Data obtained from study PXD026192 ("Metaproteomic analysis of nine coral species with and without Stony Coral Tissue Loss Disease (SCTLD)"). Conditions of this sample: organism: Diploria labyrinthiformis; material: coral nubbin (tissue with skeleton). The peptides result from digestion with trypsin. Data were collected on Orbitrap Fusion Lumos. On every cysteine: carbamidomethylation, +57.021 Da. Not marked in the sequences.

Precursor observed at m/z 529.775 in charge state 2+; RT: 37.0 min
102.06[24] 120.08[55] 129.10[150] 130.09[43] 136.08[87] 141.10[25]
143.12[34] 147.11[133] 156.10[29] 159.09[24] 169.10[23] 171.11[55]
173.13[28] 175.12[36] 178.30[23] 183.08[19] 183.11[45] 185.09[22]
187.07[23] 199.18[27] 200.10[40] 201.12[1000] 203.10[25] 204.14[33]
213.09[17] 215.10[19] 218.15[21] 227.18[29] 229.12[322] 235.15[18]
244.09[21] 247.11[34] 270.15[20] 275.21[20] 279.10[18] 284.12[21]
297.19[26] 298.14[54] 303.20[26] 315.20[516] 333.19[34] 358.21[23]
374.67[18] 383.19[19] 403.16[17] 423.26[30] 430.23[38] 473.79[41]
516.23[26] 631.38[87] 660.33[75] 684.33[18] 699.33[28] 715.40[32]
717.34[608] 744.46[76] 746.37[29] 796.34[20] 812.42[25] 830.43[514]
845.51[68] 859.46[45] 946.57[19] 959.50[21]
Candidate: DILGETDPAK
Posterior probability: 0.99
Explained intensity: 75%
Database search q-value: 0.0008
Ions assigned: immonium E 102.06 | y1-H2O 129.10 | y1-NH3 130.09 | internal PA-CO 141.10 | internal LG-CO 143.12 | y1 147.11 | internal PA 169.10 | internal LG 171.11 | internal DP-CO 185.09 | internal GE 187.07 | internal IL-CO 199.18 | a2 201.12 | internal DP 213.09 | y2 218.15 | internal IL 227.18 | b2 229.12 | internal DPA 284.12 | y3-H2O 297.19 | y3 315.20 | y4 430.23 | y6 660.33 | y7-H2O 699.33 | y7 717.34 | y8-H2O 812.42 | y8 830.43